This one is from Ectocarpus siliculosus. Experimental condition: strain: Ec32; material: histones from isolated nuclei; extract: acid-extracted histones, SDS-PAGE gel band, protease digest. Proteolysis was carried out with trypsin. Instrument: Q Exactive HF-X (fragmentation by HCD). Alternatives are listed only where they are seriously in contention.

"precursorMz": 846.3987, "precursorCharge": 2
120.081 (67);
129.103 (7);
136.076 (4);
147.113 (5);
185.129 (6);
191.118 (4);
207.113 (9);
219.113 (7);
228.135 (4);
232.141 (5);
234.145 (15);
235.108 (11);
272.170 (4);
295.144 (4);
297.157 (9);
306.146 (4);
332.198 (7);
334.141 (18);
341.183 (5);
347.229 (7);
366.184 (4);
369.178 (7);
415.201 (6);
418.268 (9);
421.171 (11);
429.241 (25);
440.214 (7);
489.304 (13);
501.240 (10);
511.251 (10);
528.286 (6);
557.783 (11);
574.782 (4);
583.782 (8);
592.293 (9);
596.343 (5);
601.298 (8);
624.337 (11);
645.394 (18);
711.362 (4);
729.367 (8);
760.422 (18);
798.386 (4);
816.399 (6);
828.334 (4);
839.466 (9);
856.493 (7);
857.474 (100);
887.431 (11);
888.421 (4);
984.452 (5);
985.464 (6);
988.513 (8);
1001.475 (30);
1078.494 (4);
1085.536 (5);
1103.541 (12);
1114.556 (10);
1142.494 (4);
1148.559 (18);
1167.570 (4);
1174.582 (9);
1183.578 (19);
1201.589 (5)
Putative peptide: LAFFANSLFM[Oxidation]DM[Oxidation]PR, probability 90%
Chemical formula: C77H114N18O21S2; Theoretical neutral mass: 1690.7847 Da; Precursor error: -1.1 ppm; Bond coverage: 5 of 13; Protein: 1,3-beta-glucan synthase (Esi_0338_0032, D7FY26); Position in protein: 1126-1139
Ion assignments: {"Imm-F": 120.081, "b3": 332.198, "b2": 185.129, "y9-64": 1078.494, "y6": 828.334, "y9": 1142.494, "y2": 272.170}